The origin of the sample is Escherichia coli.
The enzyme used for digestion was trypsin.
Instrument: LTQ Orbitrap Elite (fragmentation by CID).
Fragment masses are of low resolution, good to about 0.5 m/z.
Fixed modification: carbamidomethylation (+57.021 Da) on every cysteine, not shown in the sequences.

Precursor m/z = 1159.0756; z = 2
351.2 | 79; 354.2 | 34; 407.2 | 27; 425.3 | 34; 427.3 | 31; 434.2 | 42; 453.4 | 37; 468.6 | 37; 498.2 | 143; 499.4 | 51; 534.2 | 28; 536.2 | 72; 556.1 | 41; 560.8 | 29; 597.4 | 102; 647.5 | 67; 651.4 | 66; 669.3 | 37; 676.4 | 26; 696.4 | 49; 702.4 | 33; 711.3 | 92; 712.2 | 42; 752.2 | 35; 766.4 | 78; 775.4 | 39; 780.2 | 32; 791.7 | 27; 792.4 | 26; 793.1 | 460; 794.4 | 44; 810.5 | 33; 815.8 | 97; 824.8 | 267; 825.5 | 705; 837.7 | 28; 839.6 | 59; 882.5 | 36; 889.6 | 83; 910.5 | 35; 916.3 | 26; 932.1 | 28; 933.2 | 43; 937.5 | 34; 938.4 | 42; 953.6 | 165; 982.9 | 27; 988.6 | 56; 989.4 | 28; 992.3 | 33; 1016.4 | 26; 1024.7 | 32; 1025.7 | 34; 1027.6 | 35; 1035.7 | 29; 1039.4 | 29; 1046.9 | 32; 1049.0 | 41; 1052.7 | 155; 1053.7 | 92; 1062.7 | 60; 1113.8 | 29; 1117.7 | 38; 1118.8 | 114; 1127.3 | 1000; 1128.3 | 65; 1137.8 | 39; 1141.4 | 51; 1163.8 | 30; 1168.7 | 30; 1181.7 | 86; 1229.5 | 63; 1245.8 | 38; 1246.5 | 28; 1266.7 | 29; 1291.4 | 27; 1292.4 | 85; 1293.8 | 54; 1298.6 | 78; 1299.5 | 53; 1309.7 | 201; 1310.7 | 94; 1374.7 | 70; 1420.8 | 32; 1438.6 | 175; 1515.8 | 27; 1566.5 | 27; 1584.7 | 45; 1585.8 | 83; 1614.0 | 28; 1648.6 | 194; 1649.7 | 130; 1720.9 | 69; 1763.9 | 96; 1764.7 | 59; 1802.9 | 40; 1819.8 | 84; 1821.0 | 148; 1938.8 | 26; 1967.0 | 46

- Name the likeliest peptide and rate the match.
    (pyro)-QEIVTDPLEQEVNKNVFM(ox)GK (99%)

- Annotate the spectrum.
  {"y14++": 824.8, "y11": 1309.7, "y14": 1648.6, "y12": 1438.6, "y8": 953.6, "y9": 1052.7, "y4": 498.2, "y14 13C": 1649.7, "y5": 597.4, "y15": 1763.9, "y11 13C": 1310.7, "y6": 711.3, "y9 13C": 1053.7, "y10": 1181.7, "b16": 1819.8, "y3": 351.2, "b7": 766.4, "b5-H2O": 536.2, "b15": 1720.9, "b6-H2O": 651.4, "y7": 839.6, "y15 13C": 1764.7, "b17": 1967.0, "y6 13C": 712.2, "b16-NH3": 1802.9, "b6": 669.3, "b4": 453.4, "y15++": 882.5, "b3": 354.2, "a4": 425.3, "y12-H2O": 1420.8}

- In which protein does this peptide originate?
  NADH-quinone oxidoreductase subunit B (nuoB, P0AFC9), residues 22 to 41.